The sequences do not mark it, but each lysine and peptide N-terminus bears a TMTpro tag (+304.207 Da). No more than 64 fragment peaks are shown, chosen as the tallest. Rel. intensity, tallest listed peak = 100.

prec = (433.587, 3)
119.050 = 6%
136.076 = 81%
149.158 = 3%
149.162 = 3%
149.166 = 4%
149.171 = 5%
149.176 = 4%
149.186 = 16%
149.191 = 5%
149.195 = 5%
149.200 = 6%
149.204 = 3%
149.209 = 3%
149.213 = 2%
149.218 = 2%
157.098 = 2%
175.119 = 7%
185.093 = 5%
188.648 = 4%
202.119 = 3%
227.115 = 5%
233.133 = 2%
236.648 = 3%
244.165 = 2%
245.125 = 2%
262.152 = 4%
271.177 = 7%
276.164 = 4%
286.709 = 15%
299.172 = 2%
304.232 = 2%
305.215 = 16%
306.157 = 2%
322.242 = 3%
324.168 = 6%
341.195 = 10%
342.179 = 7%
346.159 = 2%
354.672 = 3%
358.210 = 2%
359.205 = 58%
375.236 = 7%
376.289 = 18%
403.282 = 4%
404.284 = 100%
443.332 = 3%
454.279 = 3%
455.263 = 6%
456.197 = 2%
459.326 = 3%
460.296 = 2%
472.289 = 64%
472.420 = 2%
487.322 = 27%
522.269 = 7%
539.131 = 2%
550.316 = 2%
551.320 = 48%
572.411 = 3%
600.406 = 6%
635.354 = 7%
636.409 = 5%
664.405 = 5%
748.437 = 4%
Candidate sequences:
* VM(ox)LYPSRI (confidence 99%)
Mods: oxidation on M2; Molecular formula: C53[13C]7H100N12[15N]2O15S; Calculated mass: 1297.7389 Da; Share of listed intensity explained: 65%; Bond coverage: 5 of 7; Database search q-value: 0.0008; Protein: Large ribosomal subunit protein eL33 (Rpl35a, O55142); Position in protein: 103-110; Protein's organism: Mus musculus; Neutral mass: 1297.739 Da
Marked peaks:
Y immonium	136.076
int(PS-CO)	157.098
int(PS)	185.093
y4++	236.648
y2-NH3	271.177
cleaved tag	305.215
int(PSR)	341.195
y3-NH3	358.210
y3	375.236
a1	376.289
b1	404.284
y4-H2O	454.279
y4-NH3	455.263
y4	472.289
b2-CH4SO	487.322
b2	551.320
b3-CH4SO	600.406
y5	635.354
a3	636.409
b3	664.405
y6	748.437

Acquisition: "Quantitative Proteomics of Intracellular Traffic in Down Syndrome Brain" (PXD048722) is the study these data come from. The sample is from Mus musculus. Protease for the digest: trypsin. The peptides were measured on Orbitrap Fusion.